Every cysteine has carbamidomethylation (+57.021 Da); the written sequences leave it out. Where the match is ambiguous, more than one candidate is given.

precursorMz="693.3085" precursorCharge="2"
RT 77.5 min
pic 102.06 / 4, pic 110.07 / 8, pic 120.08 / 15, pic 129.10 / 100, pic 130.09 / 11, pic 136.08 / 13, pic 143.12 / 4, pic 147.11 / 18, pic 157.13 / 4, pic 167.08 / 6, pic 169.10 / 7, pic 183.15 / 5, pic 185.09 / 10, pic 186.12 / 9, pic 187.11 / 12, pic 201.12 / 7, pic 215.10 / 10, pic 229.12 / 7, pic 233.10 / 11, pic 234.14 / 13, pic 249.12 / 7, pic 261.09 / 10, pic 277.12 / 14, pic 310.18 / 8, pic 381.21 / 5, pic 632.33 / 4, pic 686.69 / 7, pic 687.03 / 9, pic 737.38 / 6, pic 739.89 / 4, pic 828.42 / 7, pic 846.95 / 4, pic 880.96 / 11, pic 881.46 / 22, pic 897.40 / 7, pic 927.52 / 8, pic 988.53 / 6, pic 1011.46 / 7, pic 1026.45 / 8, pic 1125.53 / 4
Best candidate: EMVECFDQISK
Assignment confidence: 99%
Calculated monoisotopic mass: 1384.6003 Da
Share of listed intensity explained: 48%
Bond coverage: 6 of 10
From protein: Delta(3,5)-Delta(2,4)-dienoyl-CoA isomerase, mitochondrial (NEMVEDRAFT_v1g114223, A7SDI6)
Precursor neutral mass: 1384.602 Da
Fragment annotation:
102.06: a1
120.08: imm F
129.10: y1-H2O
130.09: y1-NH3
147.11: y1
233.10: a2
234.14: y2
261.09: b2
737.38: y6
897.40: y7
1026.45: y8
1125.53: y9

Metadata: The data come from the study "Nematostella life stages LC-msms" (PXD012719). Species sampled: Nematostella vectensis. Peptides were generated by digestion with trypsin. For these measurements the instrument was Q Exactive and fragmentation was done by HCD.